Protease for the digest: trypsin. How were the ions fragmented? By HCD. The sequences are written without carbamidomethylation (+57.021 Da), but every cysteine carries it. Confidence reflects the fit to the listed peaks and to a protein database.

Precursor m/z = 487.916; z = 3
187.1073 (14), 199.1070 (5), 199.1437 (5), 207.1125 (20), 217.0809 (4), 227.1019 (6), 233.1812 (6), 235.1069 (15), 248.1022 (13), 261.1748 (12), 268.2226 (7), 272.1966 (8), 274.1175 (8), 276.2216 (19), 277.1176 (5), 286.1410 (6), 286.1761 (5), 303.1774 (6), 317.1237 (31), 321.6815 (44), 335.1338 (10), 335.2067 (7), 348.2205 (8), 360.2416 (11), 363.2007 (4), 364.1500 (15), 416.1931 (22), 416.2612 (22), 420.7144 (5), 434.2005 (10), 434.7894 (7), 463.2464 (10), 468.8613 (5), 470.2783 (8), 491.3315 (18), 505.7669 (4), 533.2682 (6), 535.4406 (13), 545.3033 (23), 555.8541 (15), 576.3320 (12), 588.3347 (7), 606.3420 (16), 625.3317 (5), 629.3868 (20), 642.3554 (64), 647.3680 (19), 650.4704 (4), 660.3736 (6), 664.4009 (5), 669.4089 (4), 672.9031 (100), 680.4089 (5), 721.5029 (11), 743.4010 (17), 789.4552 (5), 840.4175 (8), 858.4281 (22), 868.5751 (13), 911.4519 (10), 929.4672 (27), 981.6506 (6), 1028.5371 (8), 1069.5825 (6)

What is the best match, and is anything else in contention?
[+43.0058]-GFSVVADTPELQR (near certain, 99%)

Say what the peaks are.
303.1774 -> y(2), 416.2612 -> y(3), 545.3033 -> y(4), 642.3554 -> y(5), 321.6815 -> y(5)++, 743.4010 -> y(6), 858.4281 -> y(7), 929.4672 -> y(8), 1028.5371 -> y(9), 248.1022 -> b(2), 335.1338 -> b(3), 434.2005 -> b(4), 533.2682 -> b(5), 625.3317 -> y(5)-NH3, 363.2007 -> y(6)-H2O++, 840.4175 -> y(7)-H2O, 420.7144 -> y(7)-H2O++, 911.4519 -> y(8)-H2O, 505.7669 -> y(9)-H2O++, 317.1237 -> b(3)-H2O, 416.1931 -> b(4)-H2O, 187.1073 -> internal-SV, 199.1070 -> internal-TP, 199.1437 -> internal-VV, 207.1125 -> internal-FS-CO, 217.0809 -> internal-DT, 227.1019 -> internal-PE, 235.1069 -> internal-FS, 286.1410 -> internal-VAD, 286.1761 -> internal-SVV

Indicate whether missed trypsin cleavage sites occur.
Count: 0.

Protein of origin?
LIM and SH3 domain protein 1 (LASP1, Q14847), residues 97 to 109.

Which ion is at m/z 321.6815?
The peak at m/z 321.6815 comes from y(5)++, that is, the last 5 residues (PELQR), charge 2+.